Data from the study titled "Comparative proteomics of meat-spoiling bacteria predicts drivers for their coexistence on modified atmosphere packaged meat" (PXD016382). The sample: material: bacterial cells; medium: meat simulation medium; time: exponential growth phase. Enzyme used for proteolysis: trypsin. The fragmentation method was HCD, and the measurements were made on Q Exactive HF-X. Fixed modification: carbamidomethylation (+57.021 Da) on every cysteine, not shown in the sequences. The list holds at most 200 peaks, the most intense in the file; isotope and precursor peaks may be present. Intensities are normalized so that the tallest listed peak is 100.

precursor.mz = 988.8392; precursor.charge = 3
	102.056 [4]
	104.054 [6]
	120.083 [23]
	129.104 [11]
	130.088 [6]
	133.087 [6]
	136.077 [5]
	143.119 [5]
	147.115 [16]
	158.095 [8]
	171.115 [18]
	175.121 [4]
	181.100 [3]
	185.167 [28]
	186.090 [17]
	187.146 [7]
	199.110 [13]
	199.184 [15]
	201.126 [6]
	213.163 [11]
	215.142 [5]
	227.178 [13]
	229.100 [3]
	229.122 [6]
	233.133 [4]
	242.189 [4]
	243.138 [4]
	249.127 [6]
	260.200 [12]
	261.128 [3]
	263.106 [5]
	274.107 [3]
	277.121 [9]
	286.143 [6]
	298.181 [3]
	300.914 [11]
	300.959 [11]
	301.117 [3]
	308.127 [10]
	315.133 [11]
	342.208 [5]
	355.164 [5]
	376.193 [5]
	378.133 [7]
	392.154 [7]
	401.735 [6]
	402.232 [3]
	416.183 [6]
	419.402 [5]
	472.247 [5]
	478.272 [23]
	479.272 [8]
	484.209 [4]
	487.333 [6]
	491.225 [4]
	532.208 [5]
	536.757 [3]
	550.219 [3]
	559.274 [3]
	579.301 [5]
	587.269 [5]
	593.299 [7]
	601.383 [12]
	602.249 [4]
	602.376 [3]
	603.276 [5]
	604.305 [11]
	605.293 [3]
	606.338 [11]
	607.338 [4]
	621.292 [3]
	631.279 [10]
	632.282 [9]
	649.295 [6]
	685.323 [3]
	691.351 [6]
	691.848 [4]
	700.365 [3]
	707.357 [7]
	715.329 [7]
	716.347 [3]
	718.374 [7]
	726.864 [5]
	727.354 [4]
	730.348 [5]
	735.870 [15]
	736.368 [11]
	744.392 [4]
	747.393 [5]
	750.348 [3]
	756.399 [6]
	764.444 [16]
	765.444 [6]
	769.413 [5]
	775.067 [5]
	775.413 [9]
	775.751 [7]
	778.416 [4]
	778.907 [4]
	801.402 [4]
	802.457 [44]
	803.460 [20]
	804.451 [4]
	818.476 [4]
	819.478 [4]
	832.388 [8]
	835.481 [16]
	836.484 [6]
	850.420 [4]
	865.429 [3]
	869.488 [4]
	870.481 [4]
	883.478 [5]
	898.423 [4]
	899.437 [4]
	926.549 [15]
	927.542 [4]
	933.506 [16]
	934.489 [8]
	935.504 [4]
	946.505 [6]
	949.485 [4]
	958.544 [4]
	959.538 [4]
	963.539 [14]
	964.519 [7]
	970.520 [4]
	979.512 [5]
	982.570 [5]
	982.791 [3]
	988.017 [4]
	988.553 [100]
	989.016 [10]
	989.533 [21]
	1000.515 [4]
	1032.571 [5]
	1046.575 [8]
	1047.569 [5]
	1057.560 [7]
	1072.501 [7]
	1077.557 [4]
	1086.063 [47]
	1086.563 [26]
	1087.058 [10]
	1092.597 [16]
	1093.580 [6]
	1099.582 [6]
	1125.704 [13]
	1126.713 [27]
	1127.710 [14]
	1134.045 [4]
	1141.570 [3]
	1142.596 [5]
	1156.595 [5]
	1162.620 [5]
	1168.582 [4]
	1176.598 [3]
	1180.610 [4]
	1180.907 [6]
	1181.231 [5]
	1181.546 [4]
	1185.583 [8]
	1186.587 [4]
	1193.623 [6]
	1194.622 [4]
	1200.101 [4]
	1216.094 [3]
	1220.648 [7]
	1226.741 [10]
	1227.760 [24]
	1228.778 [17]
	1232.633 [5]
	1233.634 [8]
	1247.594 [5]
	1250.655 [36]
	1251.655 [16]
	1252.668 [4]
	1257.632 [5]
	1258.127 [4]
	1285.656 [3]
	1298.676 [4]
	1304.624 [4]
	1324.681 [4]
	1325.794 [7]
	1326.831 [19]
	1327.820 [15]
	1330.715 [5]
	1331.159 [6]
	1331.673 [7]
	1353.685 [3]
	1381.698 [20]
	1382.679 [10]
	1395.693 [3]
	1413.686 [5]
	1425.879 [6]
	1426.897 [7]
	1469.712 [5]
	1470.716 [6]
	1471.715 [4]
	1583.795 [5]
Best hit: NAETGEIKNDILDGIMGTEQAYNNILK - 0.99
PTMs: none; Precursor error: +13.9 ppm; Matched intensity: 27%; From protein: Penicillin-binding protein (CKN69_12160, A0A2R8A1Y5); Protein positions: 189-215; Species: Carnobacterium divergens; Precursor neutral mass: 2963.496 Da; Residues whose order the peaks leave open: N1-A2, G5-E6, K8-D10
Labelled peaks:
102.06 → imm(E)
104.05 → imm(M)
129.10 → y1-H2O
130.09 → y1-NH3
136.08 → imm(Y)
147.12 → y1
158.10 → a2
186.09 → b2
187.15 → y3²⁺
242.19 → y2-H2O
260.20 → y2
286.14 → int(LDG)
315.13 → b3
342.21 → int(DIL)
416.18 → b4
487.33 → y4
536.76 → b10²⁺
593.30 → b11²⁺
601.38 → y5
602.25 → b6
691.35 → y12²⁺
691.85 → y12²⁺ iso1
707.36 → b13²⁺
715.33 → b7
726.86 → b14-H2O²⁺
727.35 → b14-NH3²⁺
735.87 → b14²⁺
736.37 → b14²⁺ iso1
764.44 → y6
765.44 → y6 iso1
835.48 → y7
836.48 → y7 iso1
946.51 → y8-NH3
963.54 → y8
1072.50 → b10
1092.60 → y9
1168.58 → b11-NH3
1176.60 → y10-NH3
1185.58 → b11
1186.59 → b11 iso1
1193.62 → y10
1194.62 → y10 iso1
1232.63 → y11-H2O
1233.63 → y11-NH3
1250.66 → y11
1251.66 → y11 iso1
1252.67 → y11 iso2
1298.68 → b12
1381.70 → y12
1395.69 → b13-H2O
1413.69 → b13
1470.72 → b14
1471.72 → b14 iso1
1583.80 → b15
Another precursor seems to contribute: FEDGTVVTPALLVESGIVK [z=2] - b2 277.12, b3 392.15, b5 550.22, b6 649.30, y11 1125.70